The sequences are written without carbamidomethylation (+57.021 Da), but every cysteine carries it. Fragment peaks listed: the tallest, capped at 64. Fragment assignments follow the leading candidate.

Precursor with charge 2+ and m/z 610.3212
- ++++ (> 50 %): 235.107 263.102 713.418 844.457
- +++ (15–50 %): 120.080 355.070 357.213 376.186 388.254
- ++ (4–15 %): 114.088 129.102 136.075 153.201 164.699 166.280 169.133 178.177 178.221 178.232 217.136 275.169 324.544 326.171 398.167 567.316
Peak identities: 275.169 = y3 +GAK; 388.254 = y4 +L; 713.418 = y7 +PLD; 357.213 = y7^2; 844.457 = y8 +M; 263.102 = b2 +DF; 376.186 = b3 +I; 129.102 = y1-H2O; 235.107 = a2; 326.171 = internal PLD; 567.316 = internal PLDLGA; 120.080 = immonium F
Proposed peptides: {"DFIMPLDLGAK": "very high, 99%"}
PTMs: none; Molecular formula: C56H90N12O16S; Calculated mass: 1218.6318 Da; Error: -3.3 ppm; Backbone bonds with an ion: 5 of 10; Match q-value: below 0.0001; From protein: D-2-hydroxyglutarate dehydrogenase, mitochondrial (D2HGDH, Q8N465); Location: 185-195; Protein's organism: Homo sapiens; Residues whose order the peaks leave open: D1-F2, P5-D7, G9-K11

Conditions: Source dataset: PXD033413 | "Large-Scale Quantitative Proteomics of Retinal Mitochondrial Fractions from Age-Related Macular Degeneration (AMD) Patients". Taxon: Homo sapiens. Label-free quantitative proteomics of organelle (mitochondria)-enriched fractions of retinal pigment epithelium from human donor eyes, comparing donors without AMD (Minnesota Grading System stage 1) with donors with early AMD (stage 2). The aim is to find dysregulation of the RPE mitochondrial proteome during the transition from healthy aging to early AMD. Sample details: material: retinal pigment epithelium, organelle-enriched fraction; clinical group: early AMD (Minnesota Grading System stage 2). Protease: trypsin. Analysis was carried out on Orbitrap Fusion Lumos.